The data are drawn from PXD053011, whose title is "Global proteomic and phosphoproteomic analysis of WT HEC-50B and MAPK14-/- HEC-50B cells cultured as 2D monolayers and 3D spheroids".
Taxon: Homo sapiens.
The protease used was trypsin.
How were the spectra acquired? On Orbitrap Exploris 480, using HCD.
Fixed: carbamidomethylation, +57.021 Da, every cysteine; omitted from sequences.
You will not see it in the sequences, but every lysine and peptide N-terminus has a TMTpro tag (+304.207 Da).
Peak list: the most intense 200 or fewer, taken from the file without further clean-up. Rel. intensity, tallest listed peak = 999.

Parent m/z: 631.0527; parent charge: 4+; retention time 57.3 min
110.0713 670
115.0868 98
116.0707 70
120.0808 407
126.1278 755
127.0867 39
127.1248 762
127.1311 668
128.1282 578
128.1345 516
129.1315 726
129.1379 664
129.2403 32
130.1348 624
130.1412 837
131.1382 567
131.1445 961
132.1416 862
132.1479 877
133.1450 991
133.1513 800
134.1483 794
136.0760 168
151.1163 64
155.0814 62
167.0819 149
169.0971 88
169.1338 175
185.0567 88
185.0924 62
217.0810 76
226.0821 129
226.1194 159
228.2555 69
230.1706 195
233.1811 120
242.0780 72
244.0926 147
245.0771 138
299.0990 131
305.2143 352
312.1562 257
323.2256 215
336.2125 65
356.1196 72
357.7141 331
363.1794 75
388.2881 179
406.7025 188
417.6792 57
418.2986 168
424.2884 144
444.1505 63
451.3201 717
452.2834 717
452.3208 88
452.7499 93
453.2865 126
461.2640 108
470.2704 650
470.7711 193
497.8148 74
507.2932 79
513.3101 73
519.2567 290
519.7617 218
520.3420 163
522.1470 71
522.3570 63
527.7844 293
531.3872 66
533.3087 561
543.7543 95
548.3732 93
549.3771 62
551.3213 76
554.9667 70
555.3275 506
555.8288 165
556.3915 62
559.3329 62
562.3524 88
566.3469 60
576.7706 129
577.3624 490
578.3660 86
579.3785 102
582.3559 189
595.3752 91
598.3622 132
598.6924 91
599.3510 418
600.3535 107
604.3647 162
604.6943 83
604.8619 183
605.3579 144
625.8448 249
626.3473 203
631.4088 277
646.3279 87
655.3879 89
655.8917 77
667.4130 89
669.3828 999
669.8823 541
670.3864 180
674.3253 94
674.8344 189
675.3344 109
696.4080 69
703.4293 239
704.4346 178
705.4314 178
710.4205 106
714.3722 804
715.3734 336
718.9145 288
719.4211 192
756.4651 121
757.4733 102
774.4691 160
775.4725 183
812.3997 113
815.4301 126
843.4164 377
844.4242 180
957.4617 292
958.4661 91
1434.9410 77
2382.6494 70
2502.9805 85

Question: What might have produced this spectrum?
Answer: FFDENESPVDPQHGS(ph)K, 0.99

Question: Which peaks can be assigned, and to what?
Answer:
imm. H: 110.0713
imm. F: 120.0808
reporter: 126.1278
reporter: 127.1248
reporter: 127.1311
reporter: 128.1282
reporter: 128.1345
reporter: 129.1315
reporter: 129.1379
reporter: 130.1348
reporter: 130.1412
reporter: 131.1382
reporter: 131.1445
reporter: 132.1416
reporter: 132.1479
reporter: 133.1450
reporter: 133.1513
reporter: 134.1483
internal SP-H2O: 167.0819
internal SP: 185.0924
internal ES: 217.0810
internal EN-H2O: 226.0821
internal PQ: 226.1194
internal EN: 244.0926
internal DE: 245.0771
intact tag: 305.2143
internal PVD: 312.1562
y4-H3PO4++: 357.7141
internal PQH: 363.1794
y4++: 406.7025
a1+: 424.2884
y1+: 451.3201
b1+: 452.2834
y1+ iso1: 452.3208
b1+ iso1: 453.2865
y6-H3PO4++: 470.2704
y6-H3PO4++ iso1: 470.7711
y6++: 519.2567
y6++ iso1: 519.7617
y2-H3PO4+: 520.3420
y7-H3PO4++: 527.7844
y7++: 576.7706
y3-H3PO4+: 577.3624
y3-H3PO4+ iso1: 578.3660
b2+: 599.3510
b2+ iso1: 600.3535
y9-H3PO4++: 625.8448
y9-H3PO4++ iso1: 626.3473
internal PVDPQH: 674.3253
y9++: 674.8344
y9++ iso1: 675.3344
b3+: 714.3722
b3+ iso1: 715.3734
y4+: 812.3997
a4+: 815.4301
b4+: 843.4164
b4+ iso1: 844.4242
b5+: 957.4617
b5+ iso1: 958.4661

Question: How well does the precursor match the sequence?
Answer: The expected m/z is 631.0528, making the error -0.1 ppm.

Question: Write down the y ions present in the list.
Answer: y1, y4, y6, y7 and y9.